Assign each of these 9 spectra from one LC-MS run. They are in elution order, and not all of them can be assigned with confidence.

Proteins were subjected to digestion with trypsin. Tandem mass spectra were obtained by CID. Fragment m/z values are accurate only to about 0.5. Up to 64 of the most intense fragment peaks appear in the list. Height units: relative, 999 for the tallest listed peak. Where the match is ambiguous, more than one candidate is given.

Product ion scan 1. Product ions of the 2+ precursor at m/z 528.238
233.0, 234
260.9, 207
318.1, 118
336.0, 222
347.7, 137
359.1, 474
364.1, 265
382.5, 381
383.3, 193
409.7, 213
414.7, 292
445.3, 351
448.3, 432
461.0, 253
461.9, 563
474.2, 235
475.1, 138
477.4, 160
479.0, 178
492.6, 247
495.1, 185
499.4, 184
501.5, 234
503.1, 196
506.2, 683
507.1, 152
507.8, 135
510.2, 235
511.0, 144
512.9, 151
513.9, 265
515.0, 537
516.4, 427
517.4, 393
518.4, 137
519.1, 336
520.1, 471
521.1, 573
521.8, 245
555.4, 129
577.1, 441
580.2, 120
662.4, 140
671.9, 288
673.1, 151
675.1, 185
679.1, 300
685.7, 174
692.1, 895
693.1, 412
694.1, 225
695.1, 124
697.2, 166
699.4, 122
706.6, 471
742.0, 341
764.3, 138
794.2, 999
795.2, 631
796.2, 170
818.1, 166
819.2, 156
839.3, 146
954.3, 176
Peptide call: TN[Deamidated]FDAFPDK
Estimated confidence: 0.99
Modifications: deamidation on N2
Explained intensity: 38%
Neutral mass: 1054.461 Da
Peak assignments: y3 = 359.1, y4 = 506.2, y5 = 577.1, y6 = 692.1, y7 = 839.3, y8 = 954.3, b3 = 364.1, b4 = 479.0, b6 = 697.2, b7 = 794.2, b4-H2O = 461.0, a3 = 336.0, parent-H2O++ = 519.1, parent-NH3++ = 520.1, y4 isotope = 507.1, y6 isotope = 693.1, b7 isotope = 795.2

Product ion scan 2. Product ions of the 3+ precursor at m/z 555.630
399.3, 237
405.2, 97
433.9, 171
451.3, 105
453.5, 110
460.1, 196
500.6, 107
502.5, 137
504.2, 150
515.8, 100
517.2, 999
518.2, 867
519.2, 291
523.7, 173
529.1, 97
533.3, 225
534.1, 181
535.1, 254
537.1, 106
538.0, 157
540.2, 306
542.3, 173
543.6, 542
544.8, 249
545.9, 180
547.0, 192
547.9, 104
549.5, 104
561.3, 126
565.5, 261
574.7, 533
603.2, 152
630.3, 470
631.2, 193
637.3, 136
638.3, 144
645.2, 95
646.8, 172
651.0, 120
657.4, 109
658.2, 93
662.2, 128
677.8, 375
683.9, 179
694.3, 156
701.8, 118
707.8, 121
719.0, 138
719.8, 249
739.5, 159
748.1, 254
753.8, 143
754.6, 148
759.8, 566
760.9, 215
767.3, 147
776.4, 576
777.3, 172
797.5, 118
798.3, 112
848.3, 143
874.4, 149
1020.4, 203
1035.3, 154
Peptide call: KSGFIEEDELGSILK
Estimated confidence: 0.99
Modifications: none
Explained intensity: 29%
Neutral mass: 1663.868 Da
Specificity: one end was not made by the enzyme
Peak assignments: y4 = 460.1, y5 = 517.2, y6 = 630.3, y8 = 874.4, y9++ = 502.5, b5 = 533.3, b6 = 662.2, b9 = 1035.3, b10++ = 574.7, b11++ = 603.2, b12++ = 646.8, b14++ = 759.8, y6 isotope = 631.2

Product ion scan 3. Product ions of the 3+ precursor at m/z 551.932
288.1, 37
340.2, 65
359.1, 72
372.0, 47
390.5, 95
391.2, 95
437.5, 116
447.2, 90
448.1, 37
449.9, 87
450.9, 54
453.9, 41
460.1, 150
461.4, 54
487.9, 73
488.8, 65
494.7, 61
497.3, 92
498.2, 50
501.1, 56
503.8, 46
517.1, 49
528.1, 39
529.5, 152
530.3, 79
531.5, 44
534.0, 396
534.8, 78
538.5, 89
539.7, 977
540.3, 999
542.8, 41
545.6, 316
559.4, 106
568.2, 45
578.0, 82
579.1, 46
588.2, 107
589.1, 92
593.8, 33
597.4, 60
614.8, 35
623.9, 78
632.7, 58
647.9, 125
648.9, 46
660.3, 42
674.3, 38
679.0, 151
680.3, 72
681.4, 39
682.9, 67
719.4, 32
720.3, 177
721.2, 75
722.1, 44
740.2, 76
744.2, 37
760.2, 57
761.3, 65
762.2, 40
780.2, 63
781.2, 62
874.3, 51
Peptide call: Q[Deamidated]FLEELLTTQC[Carbamidomethyl]DR
Estimated confidence: 0.98
Modifications: deamidation on Q1 and carbamidomethylation on C11
Explained intensity: 23%
Neutral mass: 1652.774 Da
Peak assignments: y3 = 449.9, y4 = 578.0, y5 = 679.0, y6 = 780.2, y6++ = 390.5, y7++ = 447.2, b5 = 647.9, b6 = 761.3, b7 = 874.3, b7++ = 437.5, b9++ = 538.5, b9-H2O++ = 529.5, parent-H2O+++ = 545.6, b5 isotope = 648.9, b6 isotope = 762.2

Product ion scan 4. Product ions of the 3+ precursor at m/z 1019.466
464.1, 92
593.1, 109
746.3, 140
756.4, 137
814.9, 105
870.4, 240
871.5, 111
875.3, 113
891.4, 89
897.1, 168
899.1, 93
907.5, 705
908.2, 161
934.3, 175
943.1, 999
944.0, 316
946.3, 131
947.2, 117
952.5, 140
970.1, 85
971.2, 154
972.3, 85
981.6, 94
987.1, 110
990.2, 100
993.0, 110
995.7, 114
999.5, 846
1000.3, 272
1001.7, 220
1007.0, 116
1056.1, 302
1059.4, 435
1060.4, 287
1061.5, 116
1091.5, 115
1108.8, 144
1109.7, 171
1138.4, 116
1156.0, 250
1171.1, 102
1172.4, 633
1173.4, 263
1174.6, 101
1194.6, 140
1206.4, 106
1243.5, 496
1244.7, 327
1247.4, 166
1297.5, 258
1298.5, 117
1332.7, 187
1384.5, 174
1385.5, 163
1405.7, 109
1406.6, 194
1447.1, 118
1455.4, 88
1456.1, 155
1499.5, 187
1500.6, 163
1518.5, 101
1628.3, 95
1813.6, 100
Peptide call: MKEEEVEALLAGQEDSN[Ammonia-loss]GC[Carbamidomethyl]INYEAFVK
Estimated confidence: 0.65
Close rivals: MKEEEVEALLAGQEDSNGC[Carbamidomethyl]IN[Ammonia-loss]YEAFVK, probability 0.05; none of these, probability 0.30
These differ only in where the modification sits.
Neutral mass: 3055.376 Da
Peak assignments for the leading candidate: y4 = 464.1, y5 = 593.1, y6 = 756.4, y7 = 870.4, y11 = 1297.5, y12 = 1384.5, y13 = 1499.5, y14++ = 814.9, y16 = 1813.6, y16++ = 907.5, y17++ = 943.1, y18++ = 999.5, y19++ = 1056.1, y20++ = 1091.5, y21++ = 1156.0, b6 = 746.3, b7 = 875.3, b8 = 946.3, b9 = 1059.4, b10 = 1172.4, b11 = 1243.5, b24++ = 1332.7, b25++ = 1406.6, b26++ = 1456.1, b26-NH3++ or b26-H2O++ = 1447.1, y7 isotope = 871.5, b9 isotope = 1060.4, b10 isotope = 1173.4, b11 isotope = 1244.7, y11 isotope = 1298.5, y12 isotope = 1385.5, y13 isotope = 1500.6

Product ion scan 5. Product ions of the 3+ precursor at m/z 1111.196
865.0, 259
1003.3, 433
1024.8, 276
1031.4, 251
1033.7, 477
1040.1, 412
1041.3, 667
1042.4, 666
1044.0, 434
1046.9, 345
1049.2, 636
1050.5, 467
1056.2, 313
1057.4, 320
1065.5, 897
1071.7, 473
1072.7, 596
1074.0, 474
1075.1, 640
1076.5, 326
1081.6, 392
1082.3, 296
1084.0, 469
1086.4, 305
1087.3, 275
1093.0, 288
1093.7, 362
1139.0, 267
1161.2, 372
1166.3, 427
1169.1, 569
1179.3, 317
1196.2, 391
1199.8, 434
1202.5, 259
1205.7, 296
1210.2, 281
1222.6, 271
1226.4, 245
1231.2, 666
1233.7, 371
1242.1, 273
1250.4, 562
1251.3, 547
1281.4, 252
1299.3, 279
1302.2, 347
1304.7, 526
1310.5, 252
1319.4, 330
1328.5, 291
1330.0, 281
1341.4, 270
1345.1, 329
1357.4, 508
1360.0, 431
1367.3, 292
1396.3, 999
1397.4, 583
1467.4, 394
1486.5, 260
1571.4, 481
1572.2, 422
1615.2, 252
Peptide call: YTIVVSATASDAAPLQYLAPYSGCSMGEYFR
Estimated confidence: 0.55
Close rivals: none of these, probability 0.45
Neutral mass: 3330.566 Da
Peak assignments: y9 = 1049.2, y11 = 1299.3, y12 = 1396.3, y13 = 1467.4, y18++ = 1041.3, b12 = 1179.3, b13 = 1250.4, b27++ = 1360.0, y11-H2O = 1281.4, b13 isotope = 1251.3, y12 isotope = 1397.4

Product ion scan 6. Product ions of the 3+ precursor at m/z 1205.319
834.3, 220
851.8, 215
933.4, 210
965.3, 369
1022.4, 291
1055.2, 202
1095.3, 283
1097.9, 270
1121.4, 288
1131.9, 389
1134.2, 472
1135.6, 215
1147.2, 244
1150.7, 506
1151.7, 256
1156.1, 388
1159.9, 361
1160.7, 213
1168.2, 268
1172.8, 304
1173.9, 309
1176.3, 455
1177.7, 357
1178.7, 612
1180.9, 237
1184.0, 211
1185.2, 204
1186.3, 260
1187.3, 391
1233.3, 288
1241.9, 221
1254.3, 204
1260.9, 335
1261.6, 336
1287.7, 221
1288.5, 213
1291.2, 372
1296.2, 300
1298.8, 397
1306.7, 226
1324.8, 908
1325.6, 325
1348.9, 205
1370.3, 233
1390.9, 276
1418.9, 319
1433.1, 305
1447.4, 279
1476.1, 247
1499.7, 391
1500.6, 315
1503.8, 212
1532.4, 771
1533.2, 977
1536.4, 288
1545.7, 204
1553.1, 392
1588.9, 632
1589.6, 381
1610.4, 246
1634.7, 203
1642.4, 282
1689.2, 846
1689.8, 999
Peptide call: HVTVIGGGLMGAGIAQVAAATGHTVVLVDQTEDILAK picked at isotope +1
Estimated confidence: 0.90
Modifications: none
Explained intensity: 31%
Neutral mass: 3612.935 Da (M+1 peak)
Peak assignments: y10 = 1131.9, y25++ = 1260.9, y26++ = 1296.2, y27++ = 1324.8, y31++ = 1503.8, y32++ = 1532.4, y33++ = 1588.9, y35++ = 1689.2, b13 = 1150.7, b25++ = 1135.6, b27++ = 1241.9, b28++ = 1291.2, b29++ = 1348.9, b34+++ = 1095.3, y29+++ or b10 = 965.3, b13 isotope = 1151.7

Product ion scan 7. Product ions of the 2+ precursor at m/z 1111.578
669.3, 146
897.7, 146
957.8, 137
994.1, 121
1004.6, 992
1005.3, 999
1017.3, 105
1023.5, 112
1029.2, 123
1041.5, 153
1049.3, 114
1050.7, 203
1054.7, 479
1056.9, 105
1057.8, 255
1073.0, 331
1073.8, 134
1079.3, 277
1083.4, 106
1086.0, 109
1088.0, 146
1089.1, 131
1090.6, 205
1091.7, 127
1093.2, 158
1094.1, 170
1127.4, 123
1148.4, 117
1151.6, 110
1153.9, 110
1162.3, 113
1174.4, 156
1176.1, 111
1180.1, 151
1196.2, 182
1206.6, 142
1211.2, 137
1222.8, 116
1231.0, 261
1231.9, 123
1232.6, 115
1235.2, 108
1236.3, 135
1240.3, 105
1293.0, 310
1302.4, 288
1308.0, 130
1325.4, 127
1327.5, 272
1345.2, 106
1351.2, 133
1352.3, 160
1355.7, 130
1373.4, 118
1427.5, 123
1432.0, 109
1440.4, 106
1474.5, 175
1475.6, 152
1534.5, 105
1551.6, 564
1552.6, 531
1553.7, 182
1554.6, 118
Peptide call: no peptide assigned
Neutral mass: 2221.141 Da

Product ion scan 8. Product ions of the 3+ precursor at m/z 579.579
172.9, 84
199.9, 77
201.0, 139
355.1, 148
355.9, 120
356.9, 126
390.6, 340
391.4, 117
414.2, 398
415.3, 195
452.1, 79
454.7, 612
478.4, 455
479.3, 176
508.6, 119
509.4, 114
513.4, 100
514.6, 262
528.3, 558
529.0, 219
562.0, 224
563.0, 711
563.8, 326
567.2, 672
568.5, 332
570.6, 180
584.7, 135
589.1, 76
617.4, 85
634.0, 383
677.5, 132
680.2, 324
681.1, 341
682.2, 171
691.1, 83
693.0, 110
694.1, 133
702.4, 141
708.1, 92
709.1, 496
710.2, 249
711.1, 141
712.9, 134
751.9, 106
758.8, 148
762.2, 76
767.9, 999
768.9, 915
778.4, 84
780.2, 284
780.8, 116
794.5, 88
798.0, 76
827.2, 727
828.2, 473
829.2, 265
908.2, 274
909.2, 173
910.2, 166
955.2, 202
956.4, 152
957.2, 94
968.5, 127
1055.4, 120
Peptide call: TVMDDFAQFLDTCCK
Estimated confidence: 0.85
Close rivals: none of these, probability 0.15
Modifications: none
Explained intensity: 28%
Neutral mass: 1735.715 Da
Peak assignments: y6 = 682.2, y9++ = 514.6, b2 = 201.0, b5 = 562.0, b6 = 709.1, b7 = 780.2, b7++ = 390.6, b8 = 908.2, b8++ = 454.7, b9 = 1055.4, b9++ = 528.3, b10++ = 584.7, b12++ = 693.0, b6-H2O = 691.1, b7-H2O = 762.2, a2 = 172.9, b6 isotope = 710.2, b8 isotope = 909.2

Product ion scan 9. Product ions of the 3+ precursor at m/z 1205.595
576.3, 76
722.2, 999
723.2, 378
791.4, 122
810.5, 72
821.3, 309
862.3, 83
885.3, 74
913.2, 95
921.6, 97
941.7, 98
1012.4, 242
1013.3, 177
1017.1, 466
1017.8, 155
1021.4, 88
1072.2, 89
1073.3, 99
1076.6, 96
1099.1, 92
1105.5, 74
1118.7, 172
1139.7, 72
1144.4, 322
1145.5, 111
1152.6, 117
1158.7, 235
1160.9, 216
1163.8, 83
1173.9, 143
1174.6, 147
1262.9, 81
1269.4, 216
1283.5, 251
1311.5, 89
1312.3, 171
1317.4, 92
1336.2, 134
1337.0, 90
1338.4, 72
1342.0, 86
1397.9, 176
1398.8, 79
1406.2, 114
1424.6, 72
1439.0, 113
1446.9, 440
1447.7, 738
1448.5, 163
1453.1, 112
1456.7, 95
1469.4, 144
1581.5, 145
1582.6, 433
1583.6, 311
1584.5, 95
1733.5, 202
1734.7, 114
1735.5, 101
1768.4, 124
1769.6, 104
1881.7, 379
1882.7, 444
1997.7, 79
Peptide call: AVAQDN[Deamidated]TENPDLSIIWIDPDDFPLLVPYWEK
Estimated confidence: 0.35
Close rivals: AVAQDNTEN[Deamidated]PDLSIIWIDPDDFPLLVPYWEK, probability 0.35; AVAQ[Deamidated]DNTENPDLSIIWIDPDDFPLLVPYWEK, probability 0.15; none of these, probability 0.15
These differ only in where the modification sits.
Neutral mass: 3613.763 Da
Peak assignments for the leading candidate: y5 = 722.2, y6 = 821.3, y9 = 1144.4, y14 = 1733.5, y16++ = 1017.1, y17++ = 1073.3, y19++ = 1173.9, y22++ = 1336.2, b12 = 1269.4, b14 = 1469.4, b15 = 1582.6, b16++ = 885.3, b17 = 1881.7, b17++ = 941.7, b20++ = 1105.5, b25++ = 1397.9, b26++ = 1447.7, b13-H2O = 1338.4, y5 isotope = 723.2, y9 isotope = 1145.5, b15 isotope = 1583.6, b17 isotope = 1882.7